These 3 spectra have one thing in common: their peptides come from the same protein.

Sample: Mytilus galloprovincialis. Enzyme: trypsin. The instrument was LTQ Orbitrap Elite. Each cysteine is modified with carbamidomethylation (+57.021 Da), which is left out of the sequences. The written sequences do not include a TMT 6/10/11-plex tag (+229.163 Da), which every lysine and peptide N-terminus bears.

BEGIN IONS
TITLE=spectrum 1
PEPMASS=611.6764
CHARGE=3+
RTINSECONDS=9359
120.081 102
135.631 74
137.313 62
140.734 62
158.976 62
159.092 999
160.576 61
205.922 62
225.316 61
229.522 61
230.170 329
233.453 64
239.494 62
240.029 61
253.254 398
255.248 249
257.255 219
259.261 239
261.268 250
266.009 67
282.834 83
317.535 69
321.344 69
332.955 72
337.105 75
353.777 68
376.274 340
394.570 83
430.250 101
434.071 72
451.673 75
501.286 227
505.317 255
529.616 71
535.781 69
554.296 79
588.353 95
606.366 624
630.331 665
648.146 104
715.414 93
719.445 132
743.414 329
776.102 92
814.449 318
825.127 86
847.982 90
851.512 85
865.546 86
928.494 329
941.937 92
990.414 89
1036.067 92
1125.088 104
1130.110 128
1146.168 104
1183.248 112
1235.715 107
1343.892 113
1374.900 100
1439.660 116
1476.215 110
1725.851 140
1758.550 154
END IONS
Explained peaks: y1 376.274 | y2 505.317 | y3 606.366 | y4 719.445 | b2 430.250 | b3 501.286 | b4 630.331 | b5 743.414 | b6 814.449 | b7 928.494 | y3-H2O 588.353 | a5 715.414 | imm. W 159.092 | whole tag 230.170
Call: EAAELANWITEK
Est. probability: 0.99

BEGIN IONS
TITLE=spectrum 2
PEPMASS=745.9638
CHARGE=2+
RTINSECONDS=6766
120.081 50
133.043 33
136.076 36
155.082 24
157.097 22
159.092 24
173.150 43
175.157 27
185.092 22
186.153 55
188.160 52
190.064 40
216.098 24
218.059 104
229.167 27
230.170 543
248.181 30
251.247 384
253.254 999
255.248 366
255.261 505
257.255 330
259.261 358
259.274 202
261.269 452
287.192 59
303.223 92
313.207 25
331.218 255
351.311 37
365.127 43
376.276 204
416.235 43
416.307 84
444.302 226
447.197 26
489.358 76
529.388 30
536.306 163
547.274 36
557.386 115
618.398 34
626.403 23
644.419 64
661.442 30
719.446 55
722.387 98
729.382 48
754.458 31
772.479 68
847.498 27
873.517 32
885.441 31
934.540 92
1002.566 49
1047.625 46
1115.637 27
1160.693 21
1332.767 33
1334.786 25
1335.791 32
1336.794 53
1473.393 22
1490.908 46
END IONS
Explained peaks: y1 376.276 | y2 489.358 | y3 618.398 | y4 719.446 | y5 847.498 | y6 934.540 | y7 1047.625 | y8 1160.693 | b1 331.218 | b2 444.302 | b3 557.386 | b4 644.419 | b5 772.479 | b6 873.517 | b7 1002.566 | b8 1115.637 | b4-H2O 626.403 | b5-H2O 754.458 | a1 303.223 | a2 416.307 | a3 529.388 | parent 1490.908 | whole tag 230.170
Call: TLLSQTELK
Est. probability: 0.99

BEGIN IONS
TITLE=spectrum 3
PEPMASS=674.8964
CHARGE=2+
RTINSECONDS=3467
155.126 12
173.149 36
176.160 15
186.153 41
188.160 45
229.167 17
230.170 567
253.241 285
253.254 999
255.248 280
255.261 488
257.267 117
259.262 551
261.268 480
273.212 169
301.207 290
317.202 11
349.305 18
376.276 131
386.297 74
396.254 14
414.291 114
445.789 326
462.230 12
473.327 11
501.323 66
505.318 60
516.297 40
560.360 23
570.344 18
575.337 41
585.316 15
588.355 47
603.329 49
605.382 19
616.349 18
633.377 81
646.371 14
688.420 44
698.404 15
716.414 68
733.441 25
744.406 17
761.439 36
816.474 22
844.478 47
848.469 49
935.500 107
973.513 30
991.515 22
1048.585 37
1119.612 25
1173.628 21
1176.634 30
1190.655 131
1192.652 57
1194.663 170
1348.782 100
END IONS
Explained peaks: y1 376.276 | y2 505.318 | y3 633.377 | y4 761.439 | y5 848.469 | y6 935.500 | y7 1048.585 | b1 301.207 | b2 414.291 | b3 501.323 | b4 588.355 | b5 716.414 | b6 844.478 | b7 973.513 | y3-NH3 616.349 | y4-NH3 744.406 | b4-H2O 570.344 | b5-H2O 698.404 | a1 273.212 | a2 386.297 | a3 473.327 | a4 560.360 | a5 688.420 | a6 816.474 | parent 1348.782 | whole tag 230.170
Call: AISSQQEK
Est. probability: 0.99

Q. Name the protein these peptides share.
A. Spectrin alpha (MGAL_10B045158, A0A8B6D810).